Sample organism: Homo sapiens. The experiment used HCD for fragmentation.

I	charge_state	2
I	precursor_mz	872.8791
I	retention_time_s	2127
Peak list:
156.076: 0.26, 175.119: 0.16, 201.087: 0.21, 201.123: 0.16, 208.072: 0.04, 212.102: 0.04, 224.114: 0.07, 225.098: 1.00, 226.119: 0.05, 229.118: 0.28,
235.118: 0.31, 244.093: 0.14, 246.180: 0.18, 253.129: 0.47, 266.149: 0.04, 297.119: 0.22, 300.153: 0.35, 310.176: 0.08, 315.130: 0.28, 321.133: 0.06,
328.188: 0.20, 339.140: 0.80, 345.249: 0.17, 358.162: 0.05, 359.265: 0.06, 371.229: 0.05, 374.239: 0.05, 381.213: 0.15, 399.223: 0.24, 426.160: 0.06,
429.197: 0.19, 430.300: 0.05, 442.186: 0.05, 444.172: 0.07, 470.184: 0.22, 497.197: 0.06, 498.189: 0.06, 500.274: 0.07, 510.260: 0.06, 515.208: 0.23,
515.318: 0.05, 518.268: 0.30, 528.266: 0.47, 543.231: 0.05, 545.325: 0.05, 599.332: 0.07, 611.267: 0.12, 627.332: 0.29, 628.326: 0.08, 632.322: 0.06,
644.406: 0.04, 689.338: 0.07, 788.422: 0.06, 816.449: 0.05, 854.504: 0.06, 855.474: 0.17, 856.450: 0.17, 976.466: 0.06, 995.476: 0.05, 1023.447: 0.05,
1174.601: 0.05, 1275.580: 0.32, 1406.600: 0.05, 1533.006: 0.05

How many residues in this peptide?
Peptide length = 18 residues.

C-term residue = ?
Residue: histidine (H).

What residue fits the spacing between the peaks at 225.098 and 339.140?
The two peaks differ by 114.042; this matches asparagine (N), residue mass 114.043.

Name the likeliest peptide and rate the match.
- SHNMPSDGMVGGGPPAPH [very high]

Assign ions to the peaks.
y1 at 156.076 | internal GGP at 212.102 | b2 at 225.098 | y2-18 at 235.118 | y2 at 253.129 | internal PPA at 266.149 | b3-18 at 321.133 | b3 at 339.140 | a4 at 442.186 | b4 at 470.184 | y5 at 518.268 | y7 at 632.322 | y8 at 689.338 | y11 at 976.466 | y14 at 1275.580 | y15 at 1406.600

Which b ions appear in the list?
b2, b3 and b4.

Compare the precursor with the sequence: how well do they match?
Against the calculated m/z of 872.8801, the error is -1.2 ppm.

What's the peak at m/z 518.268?
Ion: y5. m/z: 518.268. Corresponds to the last 5 residues (PPAPH), charge 1+.

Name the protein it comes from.
Protein SSXT (SS18, Q15532), residues 101 to 118.